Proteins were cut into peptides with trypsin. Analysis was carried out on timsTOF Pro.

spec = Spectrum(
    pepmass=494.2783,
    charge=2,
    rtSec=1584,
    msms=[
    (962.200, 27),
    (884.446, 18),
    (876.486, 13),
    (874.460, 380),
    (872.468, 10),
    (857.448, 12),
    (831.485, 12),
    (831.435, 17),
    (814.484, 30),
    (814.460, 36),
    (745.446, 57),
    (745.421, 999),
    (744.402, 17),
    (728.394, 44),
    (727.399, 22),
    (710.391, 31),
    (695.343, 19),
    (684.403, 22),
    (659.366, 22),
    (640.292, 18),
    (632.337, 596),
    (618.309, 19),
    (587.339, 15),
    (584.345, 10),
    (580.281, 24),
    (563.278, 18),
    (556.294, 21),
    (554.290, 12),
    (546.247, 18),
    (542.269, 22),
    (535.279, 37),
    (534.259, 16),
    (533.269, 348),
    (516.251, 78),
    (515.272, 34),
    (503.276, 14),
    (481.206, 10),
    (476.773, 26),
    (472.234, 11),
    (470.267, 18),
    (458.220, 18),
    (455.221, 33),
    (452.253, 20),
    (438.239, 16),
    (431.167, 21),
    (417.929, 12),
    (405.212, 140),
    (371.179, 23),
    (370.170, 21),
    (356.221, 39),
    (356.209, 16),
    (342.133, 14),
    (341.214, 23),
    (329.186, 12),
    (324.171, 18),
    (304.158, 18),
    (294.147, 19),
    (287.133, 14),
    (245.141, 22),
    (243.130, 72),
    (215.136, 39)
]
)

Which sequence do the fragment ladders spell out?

Charge 2+ and m/z 494.2783 put the neutral mass of the precursor at 986.542 Da.

y series | from C-terminus | start H2O + H+ (19.018):
y2 304.158: +285.140 = a gap that could be E + R, or V + W
y3 405.212: +101.054 = T
y4 533.269: +128.057 = Q
y5 632.337: +99.068 = V
y6 745.421: +113.084 = L/I
y7 874.460: +129.039 = E
Final y -> MH+: 113.09 = L/I

From a start of one proton (1.007), the b ions read from the N-terminal end:
b2 243.130: +242.123 = a gap that could be E + L/I, or K + N
b3 356.221: +113.091 = L/I
b ion 684.403: +328.182 = an unassigned stretch
What remains between the final b ion and the whole peptide (MH+, less water)? 285.14 = a gap that could be E + R, or V + W

Combined: LELVQT{285.140}. These steps give only the mass of each gap. Each L may be isoleucine.

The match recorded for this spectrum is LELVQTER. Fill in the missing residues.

ER accounts for the 285.140 gap (calc. 285.144).
Peptide mass: 986.540 Da (calculated).

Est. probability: 99%
Labelled peaks: 215.136 (a2), 243.130 (b2), 287.133 (y2-NH3), 304.158 (y2), 356.221 (b3), 405.212 (y3), 516.251 (y4-NH3), 533.269 (y4), 632.337 (y5), 684.403 (b6), 727.399 (y6-H2O), 728.394 (y6-NH3), 745.421 (y6), 857.448 (y7-NH3), 874.460 (y7)